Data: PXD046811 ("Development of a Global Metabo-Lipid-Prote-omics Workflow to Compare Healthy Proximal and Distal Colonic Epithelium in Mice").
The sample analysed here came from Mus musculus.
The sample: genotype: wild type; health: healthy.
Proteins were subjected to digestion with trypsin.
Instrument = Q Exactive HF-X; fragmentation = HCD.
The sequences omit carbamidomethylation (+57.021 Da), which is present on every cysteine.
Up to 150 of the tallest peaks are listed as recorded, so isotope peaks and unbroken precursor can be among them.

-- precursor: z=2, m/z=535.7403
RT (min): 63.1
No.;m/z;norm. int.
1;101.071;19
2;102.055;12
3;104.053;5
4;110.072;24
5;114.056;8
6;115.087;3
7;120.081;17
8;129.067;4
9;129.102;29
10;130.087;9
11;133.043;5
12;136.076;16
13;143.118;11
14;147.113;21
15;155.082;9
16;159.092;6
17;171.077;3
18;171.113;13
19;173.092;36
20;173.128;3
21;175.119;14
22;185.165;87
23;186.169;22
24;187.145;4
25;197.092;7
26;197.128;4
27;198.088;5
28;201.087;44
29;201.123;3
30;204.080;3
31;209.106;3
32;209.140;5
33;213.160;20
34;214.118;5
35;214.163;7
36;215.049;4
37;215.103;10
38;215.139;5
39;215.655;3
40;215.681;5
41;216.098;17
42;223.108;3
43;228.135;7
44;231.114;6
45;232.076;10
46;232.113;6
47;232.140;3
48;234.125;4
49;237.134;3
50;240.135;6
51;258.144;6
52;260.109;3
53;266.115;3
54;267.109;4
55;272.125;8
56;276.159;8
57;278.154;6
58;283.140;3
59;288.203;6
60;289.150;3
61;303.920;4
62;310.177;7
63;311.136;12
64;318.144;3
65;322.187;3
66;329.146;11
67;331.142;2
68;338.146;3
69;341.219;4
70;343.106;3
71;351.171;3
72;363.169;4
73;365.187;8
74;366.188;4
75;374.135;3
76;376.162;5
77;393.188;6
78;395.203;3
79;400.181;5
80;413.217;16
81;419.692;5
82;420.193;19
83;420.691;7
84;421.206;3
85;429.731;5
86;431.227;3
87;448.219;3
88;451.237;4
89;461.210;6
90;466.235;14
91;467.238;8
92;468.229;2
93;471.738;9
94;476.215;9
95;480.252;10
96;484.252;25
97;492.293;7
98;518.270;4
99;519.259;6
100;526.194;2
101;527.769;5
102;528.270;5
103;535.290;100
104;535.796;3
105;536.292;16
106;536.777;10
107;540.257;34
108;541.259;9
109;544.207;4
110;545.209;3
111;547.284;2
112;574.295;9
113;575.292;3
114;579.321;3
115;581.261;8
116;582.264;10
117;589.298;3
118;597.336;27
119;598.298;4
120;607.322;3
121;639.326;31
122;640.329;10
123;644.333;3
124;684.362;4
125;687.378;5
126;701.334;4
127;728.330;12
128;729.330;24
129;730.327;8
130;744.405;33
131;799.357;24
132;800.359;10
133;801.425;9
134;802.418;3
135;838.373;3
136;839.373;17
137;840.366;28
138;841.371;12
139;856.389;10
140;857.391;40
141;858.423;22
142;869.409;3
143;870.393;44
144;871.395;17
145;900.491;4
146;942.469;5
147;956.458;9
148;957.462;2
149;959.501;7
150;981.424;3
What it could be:
  AEACVFW(diox)R | probable, 90%
Chemical formula: C47H67N13O14S
Mass error: +0.9 ppm
Share of listed intensity explained: 22%
From protein: Mucin-2 (Muc2, Q80Z19)
Location: 1103-1110
Taxon: Mus musculus
Neutral mass: 1069.466 Da
Stretches of unproven order: A1-E2
Peak identities:
102.055	imm. E
120.081	imm. F
133.043	imm. C(cam)
159.092	imm. W
173.092	a2
175.119	y1
201.087	b2
272.125	b3
331.142	int. ACV
376.162	y2-NH3
393.188	y2
400.181	y5++
540.257	y3
541.259	y3 iso1
639.326	y4
640.329	y4 iso1
799.357	y5
800.359	y5 iso1
870.393	y6
871.395	y6 iso1
981.424	y7-H2O